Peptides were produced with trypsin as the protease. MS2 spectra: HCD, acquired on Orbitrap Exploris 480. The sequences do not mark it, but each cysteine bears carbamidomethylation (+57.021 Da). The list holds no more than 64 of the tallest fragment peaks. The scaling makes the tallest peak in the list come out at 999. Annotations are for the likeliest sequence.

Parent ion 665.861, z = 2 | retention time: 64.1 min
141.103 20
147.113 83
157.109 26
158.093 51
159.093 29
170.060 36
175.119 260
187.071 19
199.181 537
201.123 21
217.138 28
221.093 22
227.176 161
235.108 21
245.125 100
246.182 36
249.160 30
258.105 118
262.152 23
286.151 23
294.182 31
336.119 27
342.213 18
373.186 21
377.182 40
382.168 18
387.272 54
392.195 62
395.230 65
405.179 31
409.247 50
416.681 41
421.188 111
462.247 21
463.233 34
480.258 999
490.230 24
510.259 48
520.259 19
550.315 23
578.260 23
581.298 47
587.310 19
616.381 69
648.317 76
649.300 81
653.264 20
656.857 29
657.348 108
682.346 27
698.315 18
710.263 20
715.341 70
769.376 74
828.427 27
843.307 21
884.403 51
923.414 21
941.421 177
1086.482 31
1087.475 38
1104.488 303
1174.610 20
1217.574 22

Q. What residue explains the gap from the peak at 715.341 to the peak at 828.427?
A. Between the peaks lies a gap of 113.086, matching leucine or isoleucine (L/I), for which the residue mass is 113.084.

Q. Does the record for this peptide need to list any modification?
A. No.

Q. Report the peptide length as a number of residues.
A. Peptide length = 11 residues.

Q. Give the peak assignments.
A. y1 +R (175.119), y5 (616.381), y10 (1174.610), b2 +RE (286.151), b3 +S (373.186), b6 +LND (715.341), b7 +L (828.427), y1-18 (157.109), y1-17 (158.093), b6-17 (698.315), prec-18^2 (656.857), prec-17^2 (657.348)

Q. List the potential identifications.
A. RESLNDLLSQR
How sure: confident, 98%
Competing matches: none
Probably mixed in: IIYGDSTADTFK (2+), giving y1 (147.113), b2 (227.176), y2 (294.182), y3 (395.230), y4 (510.259), y5 (581.298), y6 (682.346), y7 (769.376), y8 (884.403), y9 (941.421), y10 (1104.488), y11 (1217.574)